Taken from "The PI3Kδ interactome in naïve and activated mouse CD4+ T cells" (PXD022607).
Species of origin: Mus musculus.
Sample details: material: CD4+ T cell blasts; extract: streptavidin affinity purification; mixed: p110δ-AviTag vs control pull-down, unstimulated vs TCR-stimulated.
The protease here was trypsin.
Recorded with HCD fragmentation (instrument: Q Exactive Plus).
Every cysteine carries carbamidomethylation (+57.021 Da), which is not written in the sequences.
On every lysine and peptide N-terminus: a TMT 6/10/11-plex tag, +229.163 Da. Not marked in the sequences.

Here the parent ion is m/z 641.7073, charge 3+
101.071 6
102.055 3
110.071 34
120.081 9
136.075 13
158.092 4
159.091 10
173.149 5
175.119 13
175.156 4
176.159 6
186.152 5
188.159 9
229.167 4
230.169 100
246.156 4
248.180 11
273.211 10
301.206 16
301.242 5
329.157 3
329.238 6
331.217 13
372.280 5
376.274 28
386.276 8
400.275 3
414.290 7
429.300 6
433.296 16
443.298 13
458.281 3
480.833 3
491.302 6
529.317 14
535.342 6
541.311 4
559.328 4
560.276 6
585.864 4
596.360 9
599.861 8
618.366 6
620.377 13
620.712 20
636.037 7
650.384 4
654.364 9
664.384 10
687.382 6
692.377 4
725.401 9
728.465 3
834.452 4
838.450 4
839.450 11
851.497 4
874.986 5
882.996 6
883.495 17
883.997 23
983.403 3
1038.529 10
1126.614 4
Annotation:
230.169 cleaved tag
376.274 y_1
301.206 b_1
433.296 y_2
136.075 imm(Y)
443.298 b_4(2+)
664.384 b_8(2+)
1038.529 y_7
273.211 a_1
725.401 y_4
596.360 y_3
599.861 b_7(2+)
386.276 b_3(2+)
636.037 p-NH3(3+)
414.290 b_2
535.342 b_6(2+)
102.055 imm(E)
Candidates:
* ALKNPSEEYGK (99%)
Precursor error: -4.2 ppm | Explained intensity: 43% | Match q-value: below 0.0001 | Source protein: DNA mismatch repair protein Mlh1 (Mlh1, Q9JK91) | Taxon: Mus musculus